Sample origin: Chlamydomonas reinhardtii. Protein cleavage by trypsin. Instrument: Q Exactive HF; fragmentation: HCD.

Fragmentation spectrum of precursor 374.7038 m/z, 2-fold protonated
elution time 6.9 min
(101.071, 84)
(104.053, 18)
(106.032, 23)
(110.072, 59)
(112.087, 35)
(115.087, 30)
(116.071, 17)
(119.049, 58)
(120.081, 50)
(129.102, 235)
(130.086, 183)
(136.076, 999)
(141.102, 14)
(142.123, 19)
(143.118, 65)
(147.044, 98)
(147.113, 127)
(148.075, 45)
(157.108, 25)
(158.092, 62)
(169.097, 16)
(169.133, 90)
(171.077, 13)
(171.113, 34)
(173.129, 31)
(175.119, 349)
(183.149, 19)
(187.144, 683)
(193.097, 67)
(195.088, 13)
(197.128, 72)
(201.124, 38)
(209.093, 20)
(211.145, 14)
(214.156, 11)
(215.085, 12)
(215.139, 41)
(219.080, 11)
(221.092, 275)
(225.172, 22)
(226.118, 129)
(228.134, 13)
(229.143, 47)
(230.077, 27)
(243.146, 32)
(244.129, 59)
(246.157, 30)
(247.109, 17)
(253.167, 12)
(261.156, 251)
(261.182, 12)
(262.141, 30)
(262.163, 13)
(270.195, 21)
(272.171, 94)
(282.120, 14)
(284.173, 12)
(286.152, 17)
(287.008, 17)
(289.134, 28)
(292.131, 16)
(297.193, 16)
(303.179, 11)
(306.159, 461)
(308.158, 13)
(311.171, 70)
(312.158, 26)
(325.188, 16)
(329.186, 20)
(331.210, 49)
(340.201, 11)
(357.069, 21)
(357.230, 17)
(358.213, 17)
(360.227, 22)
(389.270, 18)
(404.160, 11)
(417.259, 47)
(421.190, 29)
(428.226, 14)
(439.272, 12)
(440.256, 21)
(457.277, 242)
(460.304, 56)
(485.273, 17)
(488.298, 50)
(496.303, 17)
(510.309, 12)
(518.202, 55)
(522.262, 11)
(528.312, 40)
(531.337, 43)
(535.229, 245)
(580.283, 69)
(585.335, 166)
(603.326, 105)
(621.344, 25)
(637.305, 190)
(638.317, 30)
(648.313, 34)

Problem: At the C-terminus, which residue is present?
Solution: The residue is lysine (K).

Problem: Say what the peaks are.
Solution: 147.113 = y(1)+, 261.156 = y(2)+, 360.227 = y(3)+, 457.277 = y(4)+, 229.143 = y(4)++, 528.312 = y(5)+, 585.335 = y(6)+, 221.092 = b(2)+, 292.131 = b(3)+, 129.102 = y(1)-H2O+, 130.086 = y(1)-NH3+, 243.146 = y(2)-H2O+, 244.129 = y(2)-NH3+, 193.097 = a(2)+, 226.118 = int(GAP), 311.171 = int(PVN), 325.188 = int(GAPV), 136.076 = Imm-Y

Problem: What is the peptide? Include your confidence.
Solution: YGAPVNK (99%)

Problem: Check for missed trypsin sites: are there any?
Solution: None.

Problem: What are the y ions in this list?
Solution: y1, y2, y3, y4, y5 and y6.